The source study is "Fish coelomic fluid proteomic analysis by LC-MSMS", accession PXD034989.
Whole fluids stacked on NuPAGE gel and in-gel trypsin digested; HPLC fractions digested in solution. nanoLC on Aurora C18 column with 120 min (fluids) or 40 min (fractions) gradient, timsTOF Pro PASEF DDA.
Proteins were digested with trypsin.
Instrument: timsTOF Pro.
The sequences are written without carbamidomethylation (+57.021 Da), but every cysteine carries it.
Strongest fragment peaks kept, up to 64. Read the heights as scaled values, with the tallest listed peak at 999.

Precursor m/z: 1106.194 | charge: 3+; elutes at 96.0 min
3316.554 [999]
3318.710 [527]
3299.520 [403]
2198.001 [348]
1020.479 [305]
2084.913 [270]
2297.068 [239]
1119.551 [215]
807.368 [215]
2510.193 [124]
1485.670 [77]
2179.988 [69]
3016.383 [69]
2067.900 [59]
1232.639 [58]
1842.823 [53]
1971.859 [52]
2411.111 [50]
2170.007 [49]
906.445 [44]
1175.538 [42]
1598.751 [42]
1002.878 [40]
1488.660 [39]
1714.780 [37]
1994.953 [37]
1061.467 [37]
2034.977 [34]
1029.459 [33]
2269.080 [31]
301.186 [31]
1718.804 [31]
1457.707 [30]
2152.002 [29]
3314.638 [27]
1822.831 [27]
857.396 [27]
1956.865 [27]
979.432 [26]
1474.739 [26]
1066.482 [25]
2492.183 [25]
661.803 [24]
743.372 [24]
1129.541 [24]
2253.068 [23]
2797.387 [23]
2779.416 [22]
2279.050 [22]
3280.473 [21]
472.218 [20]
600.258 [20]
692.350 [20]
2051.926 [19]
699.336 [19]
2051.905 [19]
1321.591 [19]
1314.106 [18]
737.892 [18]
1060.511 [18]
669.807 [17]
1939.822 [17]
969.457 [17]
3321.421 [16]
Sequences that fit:
- FDPHFTSTELFYIDENQIVNVDM(ox)MLGPK: 50%
- FDPHFTSTELFYIDENQIVNVDMM(ox)LGPK: 50%
The fragments leave the site open.
Fragment assignments (top candidate): 3316.55 = p | 2198.00 = b18 | 1020.48 = y9 | 2084.91 = b17 | 2297.07 = b19 | 1119.55 = y10 | 807.37 = y7 | 2510.19 = b21 | 1485.67 = b12 | 2179.99 = b18-H2O | 3016.38 = b25 | 2067.90 = b17-NH3 | 1232.64 = y11 | 1842.82 = b15 | 2411.11 = b20 | 2170.01 = a18 | 906.45 = y8 | 1175.54 = b10 | 1598.75 = b13 | 1994.95 = y17 | 2269.08 = a19 | 301.19 = y3 | 1718.80 = y15 | 1457.71 = y13-NH3 | 857.40 = b14²⁺ | 1956.87 = b16 | 1474.74 = y13 | 2492.18 = b21-H2O | 661.80 = b11²⁺ | 743.37 = y7-CH4SO | 2279.05 = b19-H2O | 692.35 = y6 | 1939.82 = b16-NH3